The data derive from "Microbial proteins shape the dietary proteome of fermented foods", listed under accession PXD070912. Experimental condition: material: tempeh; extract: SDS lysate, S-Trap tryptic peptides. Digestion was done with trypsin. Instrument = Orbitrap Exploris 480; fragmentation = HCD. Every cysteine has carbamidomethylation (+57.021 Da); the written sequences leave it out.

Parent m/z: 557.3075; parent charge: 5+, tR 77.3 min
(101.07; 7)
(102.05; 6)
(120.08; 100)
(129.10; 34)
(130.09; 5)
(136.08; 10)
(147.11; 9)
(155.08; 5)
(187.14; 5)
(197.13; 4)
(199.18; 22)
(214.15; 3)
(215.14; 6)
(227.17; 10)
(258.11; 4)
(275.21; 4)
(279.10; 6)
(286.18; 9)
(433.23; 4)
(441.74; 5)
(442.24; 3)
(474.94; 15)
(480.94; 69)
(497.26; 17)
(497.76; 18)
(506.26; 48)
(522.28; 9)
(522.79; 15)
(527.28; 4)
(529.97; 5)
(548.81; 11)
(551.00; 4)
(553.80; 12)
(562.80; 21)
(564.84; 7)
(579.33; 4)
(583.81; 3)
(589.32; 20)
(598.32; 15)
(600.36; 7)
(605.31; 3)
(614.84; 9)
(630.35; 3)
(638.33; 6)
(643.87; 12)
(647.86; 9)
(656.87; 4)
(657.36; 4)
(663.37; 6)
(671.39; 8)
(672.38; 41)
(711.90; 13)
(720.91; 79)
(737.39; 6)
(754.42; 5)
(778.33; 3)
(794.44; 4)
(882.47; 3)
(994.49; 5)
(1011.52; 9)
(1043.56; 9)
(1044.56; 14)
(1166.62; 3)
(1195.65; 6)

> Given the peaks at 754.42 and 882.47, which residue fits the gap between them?
Difference 128.05, in line with glutamine (Q) (residue mass 128.06).

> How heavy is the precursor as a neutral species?
A neutral mass of 2781.501 Da follows from (m/z − 1.00728) × 5.

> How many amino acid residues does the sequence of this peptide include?
Its length is 24 residues.

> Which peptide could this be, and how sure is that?
#1 QIERQVQELAFPGSAQDVERLLKK [near certain]

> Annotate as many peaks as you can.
{"y1": 147.11, "y2": 275.21, "y9²⁺": 564.84, "y10²⁺": 600.36, "y11²⁺": 643.87, "y12²⁺": 672.38, "y13²⁺": 720.91, "y13³⁺": 480.94, "y14²⁺": 794.44, "y14³⁺": 529.97, "b6": 754.42, "b7": 882.47, "b7²⁺": 441.74, "b8": 1011.52, "b8²⁺": 506.26, "b9²⁺": 562.80, "b10": 1195.65, "b10²⁺": 598.32, "y1-H2O": 129.10, "y1-NH3": 130.09, "y13-H2O²⁺": 711.90, "b6-NH3": 737.39, "b8-NH3": 994.49, "b8-H2O²⁺": 497.26, "b8-NH3²⁺": 497.76, "b9-H2O²⁺": 553.80, "b10-H2O²⁺": 589.32, "a1": 101.07, "a2": 214.15, "PG internal": 155.08, "LL-CO internal": 199.18, "LL internal": 227.17, "QE internal": 258.11, "immonium E": 102.05, "immonium F": 120.08}

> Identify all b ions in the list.
b6, b7, b8, b9 and b10.

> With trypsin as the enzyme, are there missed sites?
3 missed, following R4, R20 and K23.

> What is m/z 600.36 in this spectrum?
m/z: 600.36 | Ion: y10²⁺ | Description: the last 10 residues (AQDVERLLKK), charge 2+